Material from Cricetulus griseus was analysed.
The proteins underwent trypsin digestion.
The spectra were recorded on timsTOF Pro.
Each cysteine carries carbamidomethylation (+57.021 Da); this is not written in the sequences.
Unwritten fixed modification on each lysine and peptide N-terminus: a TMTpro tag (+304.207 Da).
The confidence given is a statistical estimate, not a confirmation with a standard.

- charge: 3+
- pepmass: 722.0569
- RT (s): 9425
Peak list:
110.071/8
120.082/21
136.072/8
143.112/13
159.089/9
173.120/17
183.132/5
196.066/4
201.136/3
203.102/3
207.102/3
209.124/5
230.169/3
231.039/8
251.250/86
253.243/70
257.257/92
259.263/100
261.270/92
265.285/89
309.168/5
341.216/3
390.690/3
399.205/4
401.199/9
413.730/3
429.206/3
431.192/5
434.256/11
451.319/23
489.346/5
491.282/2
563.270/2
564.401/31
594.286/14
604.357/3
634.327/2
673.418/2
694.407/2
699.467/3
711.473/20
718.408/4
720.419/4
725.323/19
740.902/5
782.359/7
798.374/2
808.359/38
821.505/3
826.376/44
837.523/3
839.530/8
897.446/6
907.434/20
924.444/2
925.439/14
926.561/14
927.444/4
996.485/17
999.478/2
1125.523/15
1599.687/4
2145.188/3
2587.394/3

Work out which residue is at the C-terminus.
It is lysine (K).

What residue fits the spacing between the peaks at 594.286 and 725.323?
A residue mass of 131.040, that of methionine (M), matches the observed gap of 131.037.

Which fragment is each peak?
{"y1 +K": 451.319, "y2 +L": 564.401, "y3 +F": 711.473, "y4 +Q": 839.530, "y5 +S": 926.561, "y10²⁺": 720.419, "b1 +E": 434.256, "b2 +C": 594.286, "b3 +M": 725.323, "b4 +T": 826.376, "b5 +V": 925.439, "b6 +A": 996.485, "b7 +E": 1125.523, "b4-H2O": 808.359, "b5-H2O": 907.434, "a4": 798.374, "a5": 897.446, "internal TVAE": 401.199, "Imm-F": 120.082}

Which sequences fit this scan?
ECMTVAEISQFLK, 0.99